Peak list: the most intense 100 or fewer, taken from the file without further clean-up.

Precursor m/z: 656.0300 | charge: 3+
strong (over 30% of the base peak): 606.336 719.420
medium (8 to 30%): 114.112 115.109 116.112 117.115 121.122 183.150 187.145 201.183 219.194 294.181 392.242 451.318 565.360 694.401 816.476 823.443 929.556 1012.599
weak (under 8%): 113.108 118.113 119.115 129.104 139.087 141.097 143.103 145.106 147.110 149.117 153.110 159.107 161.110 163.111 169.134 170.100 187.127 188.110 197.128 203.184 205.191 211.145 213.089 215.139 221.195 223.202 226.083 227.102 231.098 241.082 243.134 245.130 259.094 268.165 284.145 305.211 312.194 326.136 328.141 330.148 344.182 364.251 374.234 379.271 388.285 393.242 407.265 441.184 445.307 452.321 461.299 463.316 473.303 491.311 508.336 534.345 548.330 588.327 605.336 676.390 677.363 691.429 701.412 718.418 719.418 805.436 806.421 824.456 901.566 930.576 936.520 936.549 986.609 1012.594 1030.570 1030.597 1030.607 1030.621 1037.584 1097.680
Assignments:
451.32	y1
565.36	y2
694.40	y3
823.44	y4
936.52	y5
1037.58	y6
392.24	b1
491.31	b2
606.34	b3
719.42	b4
816.48	b5
929.56	b6
1030.61	b7
548.33	y2-17
676.39	y3-18
805.44	y4-18
806.42	y4-17
473.30	b2-18
588.33	b3-18
701.41	b4-18
1012.60	b7-18
364.25	a1
463.32	a2
691.43	a4
901.57	a6
183.15	internal-LP-28
187.15	internal-LT-28
197.13	internal-LT-18
211.15	internal-LP
215.14	internal-LT
231.10	internal-EE-28
241.08	internal-EE-18
243.13	internal-LE
259.09	internal-EE
294.18	internal-PLT-18
312.19	internal-PLT
344.18	internal-TLE
305.21	intact tag
113.11	reporter
114.11	reporter
115.11	reporter
116.11	reporter
117.12	reporter
118.11	reporter
119.12	reporter
121.12	reporter
393.24	b1 M+1
452.32	y1 M+1
824.46	y4 M+1
First choice: [iTRAQ8plex]-SVDLPLTLEENK[iTRAQ8plex], high
Modifications: an iTRAQ 8-plex tag on the N-terminus and an iTRAQ 8-plex tag on K12; Molecular formula: C73[13C]14H148N20[15N]2O28; Calculated mass: 1965.1244 Da; Precursor mass error: -28.6 ppm; Bonds covered: 11 of 11; Observed mass: 1965.068 Da

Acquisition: Sample source (organism): Arachis hypogaea. Conditions of this sample: run type: fraction series; material: shell; extract: high-pH reversed-phase peptide fraction; itraq channels: mixed treatment conditions. Proteins were proteolysed with trypsin. Instrument = TripleTOF 5600.